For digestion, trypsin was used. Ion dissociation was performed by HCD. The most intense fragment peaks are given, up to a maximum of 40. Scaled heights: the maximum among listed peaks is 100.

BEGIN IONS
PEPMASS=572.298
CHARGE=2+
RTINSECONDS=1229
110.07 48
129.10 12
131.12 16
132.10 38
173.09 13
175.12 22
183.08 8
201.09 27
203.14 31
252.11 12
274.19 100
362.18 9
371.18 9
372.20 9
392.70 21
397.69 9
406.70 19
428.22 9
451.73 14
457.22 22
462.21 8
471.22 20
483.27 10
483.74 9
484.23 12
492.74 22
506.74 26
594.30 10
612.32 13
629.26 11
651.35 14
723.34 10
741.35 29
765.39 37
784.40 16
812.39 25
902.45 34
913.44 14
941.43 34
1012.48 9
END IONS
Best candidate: IQHNYVDVR
Estimated confidence: 99%
Also possible: none
Molecular formula: C50H78N16O15
Calculated monoisotopic mass: 1142.5833 Da
Explained intensity: 33%
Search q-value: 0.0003
Observed mass: 1142.581 Da
Fragment ions: 175.12 y1, 274.19 y2, 651.35 y5, 765.39 y6, 902.45 y7, 451.73 y7++, 110.07 H immonium